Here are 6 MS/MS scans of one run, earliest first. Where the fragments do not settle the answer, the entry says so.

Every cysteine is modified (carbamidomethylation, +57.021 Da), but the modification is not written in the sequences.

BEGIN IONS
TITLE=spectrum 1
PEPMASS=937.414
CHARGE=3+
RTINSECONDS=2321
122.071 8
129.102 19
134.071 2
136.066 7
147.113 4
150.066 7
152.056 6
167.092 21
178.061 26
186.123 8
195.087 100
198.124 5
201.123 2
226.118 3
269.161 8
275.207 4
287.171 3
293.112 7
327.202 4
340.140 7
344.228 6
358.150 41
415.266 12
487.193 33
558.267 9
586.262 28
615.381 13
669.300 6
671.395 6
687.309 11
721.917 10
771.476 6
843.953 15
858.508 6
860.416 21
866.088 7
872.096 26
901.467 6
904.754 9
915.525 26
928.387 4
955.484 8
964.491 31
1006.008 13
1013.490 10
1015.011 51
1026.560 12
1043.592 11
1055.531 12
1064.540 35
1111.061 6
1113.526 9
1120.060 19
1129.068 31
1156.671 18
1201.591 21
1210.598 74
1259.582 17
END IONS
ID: GHYEVTGS[Phospho]DDETGKLQGSGVSLAS[Phospho]KK, 0.90; GHYEVTGS[Phospho]DDETGKLQGSGVS[Phospho]LASKK, 0.05
Formula: C111H182N32O49P2; Intensity explained: 52%
What each peak is (first sequence):
147.11 y1 +K
275.21 y2 +K
195.09 b2 +GH
358.15 b3 +Y
487.19 b4 +E
586.26 b5 +V
687.31 b6 +T
129.10 y1-18
344.23 y3-98
415.27 y4-98
615.38 y6-98
771.48 y8-98
858.51 y9-98
915.53 y10-98
1043.59 y11-98
1156.67 y12-98
671.40 y14-98(2+)
721.92 y15-98(2+)
843.95 y17-98(2+)
901.47 y18-98(2+)
1113.53 y22-98(2+)
1259.58 y24-98(2+)
340.14 b3-18
669.30 b6-18
167.09 a2
558.27 a5
904.75 parent-98(3+)
186.12 internal GK
201.12 internal VT
269.16 internal TGK-18
287.17 internal TGK
293.11 internal YE

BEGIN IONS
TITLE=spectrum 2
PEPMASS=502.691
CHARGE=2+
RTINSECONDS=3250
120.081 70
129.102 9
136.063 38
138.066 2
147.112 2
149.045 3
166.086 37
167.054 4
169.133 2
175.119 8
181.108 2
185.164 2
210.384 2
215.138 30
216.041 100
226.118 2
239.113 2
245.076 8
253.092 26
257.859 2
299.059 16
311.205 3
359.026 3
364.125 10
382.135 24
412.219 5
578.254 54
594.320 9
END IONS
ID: HDELT[Phospho]YF, 0.90; HDELTY[Phospho]F, 0.05
Formula: C43H58N9O17P; Intensity explained: 49%; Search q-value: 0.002
What each peak is (first sequence):
166.09 y1 +F
253.09 b2 +HD
382.14 b3 +E
364.13 b3-18
239.11 b4-18(2+)
578.25 b5-98
245.08 internal DE
120.08 imm F

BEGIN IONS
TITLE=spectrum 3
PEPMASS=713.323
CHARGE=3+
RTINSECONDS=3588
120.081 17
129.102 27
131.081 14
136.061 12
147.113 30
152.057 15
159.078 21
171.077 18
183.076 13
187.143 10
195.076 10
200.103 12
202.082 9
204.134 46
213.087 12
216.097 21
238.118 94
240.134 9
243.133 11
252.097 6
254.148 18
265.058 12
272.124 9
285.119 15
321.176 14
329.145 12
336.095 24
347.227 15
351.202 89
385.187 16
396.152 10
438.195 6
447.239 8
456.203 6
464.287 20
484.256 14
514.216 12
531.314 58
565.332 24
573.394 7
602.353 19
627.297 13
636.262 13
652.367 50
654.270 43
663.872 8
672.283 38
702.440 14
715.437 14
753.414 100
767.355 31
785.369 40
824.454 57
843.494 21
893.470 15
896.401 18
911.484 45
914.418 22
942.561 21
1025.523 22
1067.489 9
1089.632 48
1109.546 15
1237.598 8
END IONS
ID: GTLSDS[Phospho]EIETNSATSTIFGK, 0.55; GTLS[Phospho]DSEIETNSATSTIFGK, 0.40; GT[Phospho]LSDSEIETNSATSTIFGK, 0.05
What each peak is (first sequence):
147.11 y1 +K
204.13 y2 +G
351.20 y3 +F
464.29 y4 +I
565.33 y5 +T
652.37 y6 +S
753.41 y7 +T
824.45 y8 +A
911.48 y9 +S
1025.52 y10 +N
159.08 b2 +GT
129.10 y1-18
893.47 y9-18
447.24 y9-18(2+)
1109.55 y11-17
1237.60 y12-18
254.15 b3-18
672.28 b7-98
785.37 b8-98
914.42 b9-98
131.08 a2
202.08 internal NS
216.10 internal TN
243.13 internal EI
120.08 imm F

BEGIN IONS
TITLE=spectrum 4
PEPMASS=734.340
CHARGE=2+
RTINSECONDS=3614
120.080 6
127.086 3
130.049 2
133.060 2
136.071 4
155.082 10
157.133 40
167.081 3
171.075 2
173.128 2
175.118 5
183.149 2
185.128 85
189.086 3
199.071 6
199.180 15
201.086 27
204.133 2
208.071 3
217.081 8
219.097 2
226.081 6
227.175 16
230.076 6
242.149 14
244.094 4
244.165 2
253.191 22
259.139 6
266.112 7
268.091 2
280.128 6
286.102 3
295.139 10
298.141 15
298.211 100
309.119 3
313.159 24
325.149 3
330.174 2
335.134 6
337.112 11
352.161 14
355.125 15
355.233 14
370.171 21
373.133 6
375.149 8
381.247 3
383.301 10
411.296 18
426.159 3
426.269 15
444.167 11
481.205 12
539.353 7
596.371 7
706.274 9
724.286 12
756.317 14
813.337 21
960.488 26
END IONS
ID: ALLLQGPSQSS[Phospho]SEA, 0.30; ALLLQGPSQS[Phospho]SSEA, 0.25; ALLLQGPS[Phospho]QSSSEA, 0.20; ALLLQGPSQSSS[Phospho]EA, 0.20
What each peak is (first sequence):
219.10 y2 +EA
185.13 b2 +AL
298.21 b3 +L
411.30 b4 +L
539.35 b5 +Q
596.37 b6 +G
201.09 y2-18
375.15 y4-98
157.13 a2
383.30 a4
355.23 internal LLQ
370.17 internal QGPS

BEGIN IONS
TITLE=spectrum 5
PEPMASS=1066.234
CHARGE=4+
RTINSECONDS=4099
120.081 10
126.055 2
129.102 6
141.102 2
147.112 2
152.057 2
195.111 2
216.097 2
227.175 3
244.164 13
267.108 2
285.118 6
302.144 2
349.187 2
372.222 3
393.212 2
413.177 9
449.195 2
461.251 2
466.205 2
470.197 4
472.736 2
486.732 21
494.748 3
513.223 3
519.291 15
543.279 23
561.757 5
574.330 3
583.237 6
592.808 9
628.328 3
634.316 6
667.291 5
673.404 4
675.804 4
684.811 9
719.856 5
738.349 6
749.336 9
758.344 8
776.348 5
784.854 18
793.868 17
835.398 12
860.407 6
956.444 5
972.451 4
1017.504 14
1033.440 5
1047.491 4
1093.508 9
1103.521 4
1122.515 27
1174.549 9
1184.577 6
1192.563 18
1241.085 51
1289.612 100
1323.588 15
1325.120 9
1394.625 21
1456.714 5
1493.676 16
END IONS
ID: S[Phospho]NTQGPAYSHLTEFAPPPTPMVDHLVASNPFEDDFGAPK, 0.35; SNTQGPAYS[Phospho]HLTEFAPPPTPMVDHLVASNPFEDDFGAPK, 0.25; SNT[Phospho]QGPAYSHLTEFAPPPTPMVDHLVASNPFEDDFGAPK, 0.25; SNTQGPAYSHLT[Phospho]EFAPPPTPMVDHLVASNPFEDDFGAPK, 0.15
What each peak is (first sequence):
147.11 y1 +K
244.16 y2 +P
372.22 y4 +GA
519.29 y5 +F
634.32 y6 +D
749.34 y7 +D
513.22 y9(2+) +FE
1122.52 y10 +P
561.76 y10(2+)
1323.59 y12 +SN
1394.63 y13 +A
1493.68 y14 +V
1093.51 y20(2+)
1192.56 y22(2+) +PT
1241.09 y23(2+) +P
1289.61 y24(2+) +P
1325.12 y25(2+) +A
1047.49 b29(3+)
129.10 y1-18
738.35 y14-18(2+)
285.12 b3-98
413.18 b4-98
470.20 b5-98
684.81 b13-98(2+)
758.34 b14-98(2+)
793.87 b15-98(2+)
195.11 internal PP
216.10 internal NT
393.21 internal PPPT
120.08 imm F

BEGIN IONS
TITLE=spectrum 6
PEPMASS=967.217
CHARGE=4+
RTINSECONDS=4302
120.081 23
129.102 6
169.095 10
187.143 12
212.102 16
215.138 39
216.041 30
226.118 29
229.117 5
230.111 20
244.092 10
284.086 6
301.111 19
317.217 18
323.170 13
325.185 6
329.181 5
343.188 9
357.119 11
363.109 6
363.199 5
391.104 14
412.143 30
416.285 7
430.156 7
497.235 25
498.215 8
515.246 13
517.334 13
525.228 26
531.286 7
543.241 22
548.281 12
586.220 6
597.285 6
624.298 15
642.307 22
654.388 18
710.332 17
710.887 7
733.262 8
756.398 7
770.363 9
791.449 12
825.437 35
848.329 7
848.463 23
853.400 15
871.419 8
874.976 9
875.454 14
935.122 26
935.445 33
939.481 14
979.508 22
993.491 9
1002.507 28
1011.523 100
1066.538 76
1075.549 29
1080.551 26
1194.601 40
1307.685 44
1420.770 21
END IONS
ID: EGDQIVGATIY[Phospho]FDNLQSGEVTQLLNTMGHHTVGLK, 0.70; EGDQIVGATIYFDNLQS[Phospho]GEVTQLLNTMGHHTVGLK, 0.15; EGDQIVGAT[Phospho]IYFDNLQSGEVTQLLNTMGHHTVGLK, 0.10
What each peak is (first sequence):
317.22 y3 +GLK
416.29 y4 +V
517.33 y5 +T
654.39 y6 +H
791.45 y7 +H
848.46 y8 +G
979.51 y9 +M
1080.55 y10 +T
1194.60 y11 +N
1307.69 y12 +L
1420.77 y13 +L
710.89 y13(2+)
825.44 y15(2+) +TQ
874.98 y16(2+) +V
939.48 y17(2+) +E
1011.52 y19(2+) +SG
1075.55 y20(2+) +Q
430.16 b4
543.24 b5 +I
642.31 b6 +V
770.36 b8 +GA
871.42 b9 +T
129.10 y1-18
1002.51 y19-18(2+)
1066.54 y20-18(2+)
284.09 b3-18
412.14 b4-18
525.23 b5-18
624.30 b6-18
853.40 b9-18
515.25 a5
187.14 internal TI-28
212.10 internal TQ-18
215.14 internal TI
229.12 internal EV
230.11 internal TQ
244.09 internal DQ
301.11 internal GDQ
329.18 internal LQS
357.12 internal IY[Phospho]
363.11 internal Y[Phospho]F-28
391.10 internal Y[Phospho]F
120.08 imm F
216.04 imm Y(ph)

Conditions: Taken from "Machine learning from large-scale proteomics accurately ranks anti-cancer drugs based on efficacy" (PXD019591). The biological material was derived from Homo sapiens. Recorded for this sample: material: cancer cell line. Proteolytic enzyme: trypsin. Mass spectrometer: Q Exactive Plus.